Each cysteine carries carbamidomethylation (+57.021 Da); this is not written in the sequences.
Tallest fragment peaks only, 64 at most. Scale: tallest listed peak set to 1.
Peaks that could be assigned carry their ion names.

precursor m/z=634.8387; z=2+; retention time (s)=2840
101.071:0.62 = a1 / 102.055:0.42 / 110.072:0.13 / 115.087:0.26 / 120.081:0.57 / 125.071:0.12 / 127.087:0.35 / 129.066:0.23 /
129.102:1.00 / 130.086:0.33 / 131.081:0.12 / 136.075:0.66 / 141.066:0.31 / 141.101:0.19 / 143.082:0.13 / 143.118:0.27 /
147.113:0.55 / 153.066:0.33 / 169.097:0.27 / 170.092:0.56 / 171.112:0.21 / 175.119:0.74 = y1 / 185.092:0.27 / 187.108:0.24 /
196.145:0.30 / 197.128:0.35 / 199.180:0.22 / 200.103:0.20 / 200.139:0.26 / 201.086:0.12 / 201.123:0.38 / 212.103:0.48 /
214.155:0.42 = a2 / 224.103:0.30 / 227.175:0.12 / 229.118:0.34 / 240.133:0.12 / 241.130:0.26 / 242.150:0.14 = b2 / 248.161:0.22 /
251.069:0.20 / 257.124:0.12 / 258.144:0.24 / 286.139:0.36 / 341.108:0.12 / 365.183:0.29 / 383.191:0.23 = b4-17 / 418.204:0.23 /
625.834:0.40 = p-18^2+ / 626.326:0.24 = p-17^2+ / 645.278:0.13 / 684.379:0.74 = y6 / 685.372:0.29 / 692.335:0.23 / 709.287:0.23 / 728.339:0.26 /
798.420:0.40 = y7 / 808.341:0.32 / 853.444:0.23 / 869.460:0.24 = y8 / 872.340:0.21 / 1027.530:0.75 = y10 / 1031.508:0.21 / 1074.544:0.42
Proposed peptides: {"QLGTANPLNNAR": 0.90}
PTMs: none
Formula: C52H89N19O18
Calculated mass: 1267.6633 Da
Precursor error: -0.4 ppm
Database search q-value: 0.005
Protein: Small ribosomal subunit protein uS5c (D9Q98_008602, A0A9D4YU90)
Residues: 192-203
Observed mass: 1267.663 Da
Residues the ladder does not order: Q1-L2, G3-T4, P7-A11

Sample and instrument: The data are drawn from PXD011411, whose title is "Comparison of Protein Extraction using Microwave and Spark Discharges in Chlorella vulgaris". Species: Chlorella vulgaris. Conditions of this sample: material: whole cells; treatment: spark discharge; extract: pellet; time: directly processed. Proteins were cut into peptides with trypsin. Fragmentation was carried out by HCD, with Q Exactive as the instrument.